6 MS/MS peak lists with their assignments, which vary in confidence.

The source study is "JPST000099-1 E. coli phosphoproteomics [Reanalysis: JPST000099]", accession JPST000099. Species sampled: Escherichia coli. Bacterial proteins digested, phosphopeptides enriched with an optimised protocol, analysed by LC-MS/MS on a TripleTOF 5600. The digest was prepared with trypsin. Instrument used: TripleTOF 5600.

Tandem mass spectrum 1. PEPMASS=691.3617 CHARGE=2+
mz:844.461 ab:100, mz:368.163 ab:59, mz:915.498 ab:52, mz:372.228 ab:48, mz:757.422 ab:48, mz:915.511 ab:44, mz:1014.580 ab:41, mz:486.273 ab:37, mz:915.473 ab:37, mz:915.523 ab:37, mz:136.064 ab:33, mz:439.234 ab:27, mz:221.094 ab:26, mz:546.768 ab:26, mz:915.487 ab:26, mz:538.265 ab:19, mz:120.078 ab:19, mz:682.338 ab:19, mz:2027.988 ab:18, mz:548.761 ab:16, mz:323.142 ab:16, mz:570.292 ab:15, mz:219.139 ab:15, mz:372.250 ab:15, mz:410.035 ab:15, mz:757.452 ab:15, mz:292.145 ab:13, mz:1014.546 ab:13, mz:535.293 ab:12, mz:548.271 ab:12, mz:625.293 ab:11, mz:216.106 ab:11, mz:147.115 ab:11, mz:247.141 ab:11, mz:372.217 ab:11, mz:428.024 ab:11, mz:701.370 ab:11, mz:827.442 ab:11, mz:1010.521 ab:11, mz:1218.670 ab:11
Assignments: 147.115 = y_1 +K, 372.228 = y_3 +PQ, 486.273 = y_4 +N, 757.422 = y_7 +GTL, 844.461 = y_8 +S, 915.487 = y_9 +A, 1014.546 = y_10 +V, 1218.670 = y_12 +GF, 221.094 = b_2 +YG, 368.163 = b_3 +F, 538.265 = b_5 +VA, 625.293 = b_6 +S, 682.338 = b_7 +G, 1010.521 = b_10 +TLN, 827.442 = y_8-NH3, 120.078 = F immonium
Best candidate: YGFVASGTLNPQK
Certainty: very strong

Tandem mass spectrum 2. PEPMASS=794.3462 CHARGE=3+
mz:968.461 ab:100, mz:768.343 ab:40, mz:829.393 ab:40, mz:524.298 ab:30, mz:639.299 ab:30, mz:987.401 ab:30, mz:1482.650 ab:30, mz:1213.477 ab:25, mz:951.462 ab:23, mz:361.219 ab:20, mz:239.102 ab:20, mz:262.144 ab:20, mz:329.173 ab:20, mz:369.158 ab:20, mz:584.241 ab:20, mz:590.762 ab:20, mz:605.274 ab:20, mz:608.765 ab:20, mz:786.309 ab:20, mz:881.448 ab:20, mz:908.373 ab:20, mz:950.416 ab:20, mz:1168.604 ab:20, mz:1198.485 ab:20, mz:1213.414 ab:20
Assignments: 361.219 = y_3 +VSR, 639.299 = y_5 +DY, 768.343 = y_6 +E, 881.448 = y_7 +L, 968.461 = y_8 +S, 1168.604 = y_10 +TV, 987.401 = b_10-H3PO4, 608.765 = b_12-H3PO4++
Best candidate: FAS(+79.97)THTDSSAQTVSLEDYVSR
Certainty: very weak
Other contenders: FASTHTDS(+79.97)SAQTVSLEDYVSR (very weak); FASTHTDSS(+79.97)AQTVSLEDYVSR (very weak); FAST(+79.97)HTDSSAQTVSLEDYVSR (very weak)
The site of the modification is ambiguous.

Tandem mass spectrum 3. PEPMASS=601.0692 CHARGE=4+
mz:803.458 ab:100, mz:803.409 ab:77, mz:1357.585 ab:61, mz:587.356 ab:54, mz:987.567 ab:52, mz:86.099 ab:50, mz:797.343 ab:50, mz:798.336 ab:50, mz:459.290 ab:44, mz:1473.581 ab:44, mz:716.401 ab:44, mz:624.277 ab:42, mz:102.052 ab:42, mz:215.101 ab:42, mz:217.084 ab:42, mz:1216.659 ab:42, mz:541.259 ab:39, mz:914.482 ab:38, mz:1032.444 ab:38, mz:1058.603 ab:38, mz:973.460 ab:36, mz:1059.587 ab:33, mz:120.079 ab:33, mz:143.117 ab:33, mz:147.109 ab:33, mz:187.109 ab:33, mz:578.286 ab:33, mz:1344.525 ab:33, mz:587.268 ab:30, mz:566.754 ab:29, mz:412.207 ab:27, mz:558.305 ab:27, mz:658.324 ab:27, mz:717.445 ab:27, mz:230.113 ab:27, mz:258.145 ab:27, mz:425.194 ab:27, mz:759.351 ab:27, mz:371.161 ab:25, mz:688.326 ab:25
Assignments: 459.290 = y_4, 587.356 = y_5 +Q, 716.401 = y_6 +E, 987.567 = y_9 +ALS, 1058.603 = y_10 +A, 1216.659 = y_12 +SA, 258.145 = b_3 +AVS, 759.351 = b_8, 973.460 = b_10 +VD, 541.259 = b_6-H2O, 143.117 = a_2, 230.113 = int(SAA), 86.099 = L/I immonium
Best candidate: AVSEATAEVDVISAAALSEQQLAK
Certainty: strong

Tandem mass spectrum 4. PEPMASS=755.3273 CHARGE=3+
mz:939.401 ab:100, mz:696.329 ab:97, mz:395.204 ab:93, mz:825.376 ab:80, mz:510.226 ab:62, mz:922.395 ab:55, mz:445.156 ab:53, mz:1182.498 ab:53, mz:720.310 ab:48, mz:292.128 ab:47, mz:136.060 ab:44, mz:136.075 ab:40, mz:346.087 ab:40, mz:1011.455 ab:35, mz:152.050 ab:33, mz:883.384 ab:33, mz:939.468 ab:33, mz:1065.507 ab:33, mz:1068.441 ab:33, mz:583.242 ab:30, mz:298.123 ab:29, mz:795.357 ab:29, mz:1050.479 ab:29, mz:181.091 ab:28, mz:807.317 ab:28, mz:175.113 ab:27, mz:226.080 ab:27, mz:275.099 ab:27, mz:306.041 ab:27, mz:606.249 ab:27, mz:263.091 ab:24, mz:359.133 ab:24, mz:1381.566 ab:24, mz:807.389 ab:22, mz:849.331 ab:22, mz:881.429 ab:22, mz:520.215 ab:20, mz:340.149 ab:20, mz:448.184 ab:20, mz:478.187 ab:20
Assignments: 395.204 = y_3 +GYR, 510.226 = y_4 +D, 939.401 = y_7 +NEW, 1068.441 = y_8 +E, 1182.498 = y_9 +N, 1381.566 = y_12 +GAA, 292.128 = b_2 +YQ, 720.310 = b_5 +WQN, 883.384 = b_6 +Y, 340.149 = y_5-NH3++, 583.242 = y_9-NH3++, 275.099 = b_2-NH3, 922.395 = b_7-H2O, 359.133 = int(WDG), 136.075 = Y immonium
Best candidate: YQWQNYGAANENEWDGYR
Certainty: strong

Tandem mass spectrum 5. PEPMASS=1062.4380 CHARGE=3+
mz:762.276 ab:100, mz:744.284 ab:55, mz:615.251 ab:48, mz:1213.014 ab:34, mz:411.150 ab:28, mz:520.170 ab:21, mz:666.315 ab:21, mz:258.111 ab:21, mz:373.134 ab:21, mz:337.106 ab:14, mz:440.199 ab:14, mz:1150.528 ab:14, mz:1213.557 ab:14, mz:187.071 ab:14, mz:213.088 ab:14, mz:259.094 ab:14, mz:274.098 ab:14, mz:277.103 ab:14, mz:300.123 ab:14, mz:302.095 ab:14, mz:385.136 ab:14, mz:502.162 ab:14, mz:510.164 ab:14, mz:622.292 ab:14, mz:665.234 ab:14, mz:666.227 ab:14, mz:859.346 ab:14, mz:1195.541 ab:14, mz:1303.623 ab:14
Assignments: 277.103 = y_2 +EE, 762.276 = y_7, 302.095 = b_3 +DGE, 373.134 = b_4 +A, 520.170 = b_5 +M(+15.99), 859.346 = b_8 +PIE, 259.094 = y_2-H2O, 502.162 = b_5-H2O
Best candidate: DGEAM(+15.99)PIENHLQLNDETEENQPDSGEEE
Certainty: strong

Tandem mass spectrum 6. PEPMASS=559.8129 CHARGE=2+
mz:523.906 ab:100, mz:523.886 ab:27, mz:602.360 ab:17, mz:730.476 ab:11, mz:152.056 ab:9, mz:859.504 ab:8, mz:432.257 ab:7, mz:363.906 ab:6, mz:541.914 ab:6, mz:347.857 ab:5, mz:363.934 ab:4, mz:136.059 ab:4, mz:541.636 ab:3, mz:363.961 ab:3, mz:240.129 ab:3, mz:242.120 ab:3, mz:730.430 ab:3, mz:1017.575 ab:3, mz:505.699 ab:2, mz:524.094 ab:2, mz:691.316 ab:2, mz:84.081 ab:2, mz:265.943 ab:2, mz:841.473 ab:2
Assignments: 432.257 = y_4, 602.360 = y_6 +GI, 859.504 = y_8 +EK, 1017.575 = y_10 +SA, 841.473 = y_8-H2O, 84.081 = K-NH3 immonium
Best candidate: TSAEKGIASVR
Certainty: strong